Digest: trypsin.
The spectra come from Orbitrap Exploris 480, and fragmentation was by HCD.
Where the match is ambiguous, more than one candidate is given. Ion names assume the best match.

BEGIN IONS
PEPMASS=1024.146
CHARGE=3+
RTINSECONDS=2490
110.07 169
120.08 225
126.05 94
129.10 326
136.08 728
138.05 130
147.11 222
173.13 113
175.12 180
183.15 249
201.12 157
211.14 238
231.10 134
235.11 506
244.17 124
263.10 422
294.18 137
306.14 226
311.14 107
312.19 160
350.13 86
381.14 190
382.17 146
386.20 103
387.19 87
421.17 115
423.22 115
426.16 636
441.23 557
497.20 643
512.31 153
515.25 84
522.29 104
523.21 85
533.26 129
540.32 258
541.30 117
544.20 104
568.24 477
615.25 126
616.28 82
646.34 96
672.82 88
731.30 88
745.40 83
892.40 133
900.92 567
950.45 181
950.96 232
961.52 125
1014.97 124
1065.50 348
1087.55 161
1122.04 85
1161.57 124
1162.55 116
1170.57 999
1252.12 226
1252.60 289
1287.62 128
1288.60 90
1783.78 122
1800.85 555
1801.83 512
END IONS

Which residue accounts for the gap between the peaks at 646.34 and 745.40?
Between the peaks lies a gap of 99.06, matching valine (V), for which the residue mass is 99.07.

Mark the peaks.
120.08 -> immonium F, 129.10 -> y1-H2O, 136.08 -> immonium Y, 147.11 -> y1, 183.15 -> int PL-CO, 211.14 -> int PL, 231.10 -> int TE, 235.11 -> a2, 263.10 -> b2, 294.18 -> int PLT-H2O, 306.14 -> int YAA, 311.14 -> int FY, 312.19 -> int PLT, 382.17 -> int FYA, 386.20 -> y3-H2O, 387.19 -> y3-NH3, 426.16 -> b3, 441.23 -> int PLTE, 497.20 -> b4, 515.25 -> y4-H2O, 533.26 -> y4, 568.24 -> b5, 646.34 -> y5, 731.30 -> b6, 745.40 -> y6, 892.40 -> y16-NH3 2+, 900.92 -> y16 2+, 950.45 -> y17 2+, 950.96 -> y17 2+ M+1, 1014.97 -> y18 2+, 1065.50 -> y19 2+, 1087.55 -> y9, 1122.04 -> y20 2+, 1161.57 -> y21-H2O 2+, 1170.57 -> y21 2+, 1252.12 -> y22 2+, 1252.60 -> b11-H2O, 1287.62 -> y23 2+, 1783.78 -> y16-NH3, 1800.85 -> y16

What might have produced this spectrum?
1. DFYAAYPLTEVPNGSNEDRGEVLEQEK [99%]

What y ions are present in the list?
y1, y4, y5, y6, y9, y16, y17, y18, y19, y20, y21, y22 and y23.

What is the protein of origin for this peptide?
Polycomb group RING finger protein 2 (PCGF2, P35227), residues 96 to 122.